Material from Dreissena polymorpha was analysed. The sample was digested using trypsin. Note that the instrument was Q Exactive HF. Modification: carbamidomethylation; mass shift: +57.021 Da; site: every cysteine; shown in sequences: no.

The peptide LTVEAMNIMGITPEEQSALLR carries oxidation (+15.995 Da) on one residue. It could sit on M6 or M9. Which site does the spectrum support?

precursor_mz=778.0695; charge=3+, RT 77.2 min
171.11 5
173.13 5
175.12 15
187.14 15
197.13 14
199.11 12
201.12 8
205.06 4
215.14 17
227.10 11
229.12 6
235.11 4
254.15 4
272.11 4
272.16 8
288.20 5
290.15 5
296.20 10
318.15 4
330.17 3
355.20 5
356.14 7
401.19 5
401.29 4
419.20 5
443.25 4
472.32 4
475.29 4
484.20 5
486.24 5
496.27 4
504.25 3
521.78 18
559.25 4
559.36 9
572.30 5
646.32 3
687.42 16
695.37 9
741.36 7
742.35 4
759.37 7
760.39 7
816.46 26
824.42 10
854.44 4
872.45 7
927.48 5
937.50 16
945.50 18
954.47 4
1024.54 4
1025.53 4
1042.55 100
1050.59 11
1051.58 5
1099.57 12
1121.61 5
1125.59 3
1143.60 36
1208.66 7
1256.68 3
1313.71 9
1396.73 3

For b7 at 759.37 and b8 at 872.45, M9 gives a match and placement on M6 gives none. The modified residue is M9: LTVEAMNIM[+15.9949]GITPEEQSALLR.

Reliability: 0.99
Fragment matches: 171.11 = GI internal, 173.13 = TV-CO internal, 175.12 = y1, 187.14 = a2, 197.13 = b2-H2O, 199.11 = TP internal, 201.12 = TV internal, 205.06 = M[+15.9949]G internal, 215.14 = b2, 227.10 = PE internal, 229.12 = VE internal, 254.15 = GIT-H2O internal, 272.16 = GIT internal, 288.20 = y2, 296.20 = b3-H2O, 318.15 = IM[+15.9949]G internal, 330.17 = TVE internal, 356.14 = PEE internal, 401.29 = y3, 419.20 = M[+15.9949]GIT internal, 443.25 = b4, 472.32 = y4, 484.20 = PEEQ internal, 496.27 = b5-H2O, 521.78 = y9++, 559.36 = y5, 572.30 = y10++, 687.42 = y6, 741.36 = b7-H2O, 742.35 = b7-NH3, 759.37 = b7, 816.46 = y7, 854.44 = b8-H2O, 872.45 = b8, 927.48 = y8-H2O, 945.50 = y8, 1024.54 = y9-H2O, 1025.53 = y9-NH3, 1042.55 = y9, 1125.59 = y10-H2O, 1143.60 = y10, 1256.68 = y11, 1313.71 = y12, 1396.73 = y13-CH4SO